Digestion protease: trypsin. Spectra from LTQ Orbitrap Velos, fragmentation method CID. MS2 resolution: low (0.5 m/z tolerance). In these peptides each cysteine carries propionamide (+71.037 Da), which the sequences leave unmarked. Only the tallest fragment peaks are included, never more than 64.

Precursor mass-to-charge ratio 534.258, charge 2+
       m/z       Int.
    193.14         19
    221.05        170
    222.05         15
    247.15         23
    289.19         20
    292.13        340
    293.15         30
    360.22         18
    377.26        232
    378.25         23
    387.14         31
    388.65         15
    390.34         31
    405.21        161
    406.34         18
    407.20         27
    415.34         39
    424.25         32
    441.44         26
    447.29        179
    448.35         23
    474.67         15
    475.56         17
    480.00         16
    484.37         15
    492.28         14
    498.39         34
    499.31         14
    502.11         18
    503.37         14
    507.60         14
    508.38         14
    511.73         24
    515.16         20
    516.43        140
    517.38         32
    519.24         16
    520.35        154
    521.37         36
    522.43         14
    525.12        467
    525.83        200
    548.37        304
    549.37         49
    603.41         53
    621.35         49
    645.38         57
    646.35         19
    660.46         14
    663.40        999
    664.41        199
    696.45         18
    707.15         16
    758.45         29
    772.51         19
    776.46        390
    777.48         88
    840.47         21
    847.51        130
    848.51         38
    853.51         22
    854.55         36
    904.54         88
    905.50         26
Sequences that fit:
- YGAIDTGTNR (confident, 99%)
Modifications: none
Monoisotopic mass: 1066.5043 Da
Bonds covered: 8 of 9
Observed mass: 1066.501 Da
Interpreted peaks: 221.05 is b2, 289.19 is y2, 292.13 is b3, 377.26 is a4, 390.34 is y3, 405.21 is b4, 406.34 is b4 iso1, 424.25 is y8²⁺, 447.29 is y4, 448.35 is y4 iso1, 520.35 is b5, 521.37 is b5 iso1, 525.12 is precursor-H2O²⁺, 548.37 is y5, 549.37 is y5 iso1, 603.41 is b6-H2O, 621.35 is b6, 645.38 is y6-H2O, 663.40 is y6, 664.41 is y6 iso1, 758.45 is y7-H2O, 776.46 is y7, 777.48 is y7 iso1, 847.51 is y8, 848.51 is y8 iso1, 904.54 is y9, 905.50 is y9 iso1